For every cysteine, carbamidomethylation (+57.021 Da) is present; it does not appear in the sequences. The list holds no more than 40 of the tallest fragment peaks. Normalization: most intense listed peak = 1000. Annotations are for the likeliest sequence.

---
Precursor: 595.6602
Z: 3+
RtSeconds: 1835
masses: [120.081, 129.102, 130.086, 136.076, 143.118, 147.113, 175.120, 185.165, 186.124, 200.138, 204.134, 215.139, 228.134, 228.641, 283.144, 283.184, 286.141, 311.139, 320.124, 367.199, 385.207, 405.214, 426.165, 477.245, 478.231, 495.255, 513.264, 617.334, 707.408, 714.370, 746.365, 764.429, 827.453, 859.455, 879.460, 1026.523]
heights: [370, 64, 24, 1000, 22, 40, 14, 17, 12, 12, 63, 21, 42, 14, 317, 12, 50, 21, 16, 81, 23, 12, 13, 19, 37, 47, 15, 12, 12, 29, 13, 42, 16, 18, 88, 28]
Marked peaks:
  129.10 y1-H2O
  130.09 y1-NH3
  147.11 y1
  617.33 y5
  714.37 b6
  746.37 y6
  827.45 b7
  859.46 y7
Proposed peptide: KLEEDVIVLEDQNLK
Assignment confidence: 90%
Other possibilities: none
Modifications: none
Theoretical neutral mass: 1783.9567 Da
Intensity explained: 8%
Cleavages seen: 6 of 14
Observed mass: 1783.959 Da

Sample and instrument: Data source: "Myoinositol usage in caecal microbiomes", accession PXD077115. The sample comes from Gallus gallus. Experimental condition: material: enrichment culture cell pellet from caecal digesta; treatment: 13C-labelled myo-inositol, 1 mM; dose: 1 mM; time: 8 hour incubation; medium: anaerobic minimal medium, 39 °C. Digestion enzyme: trypsin. Spectra were acquired by HCD fragmentation; the instrument was Q Exactive HF.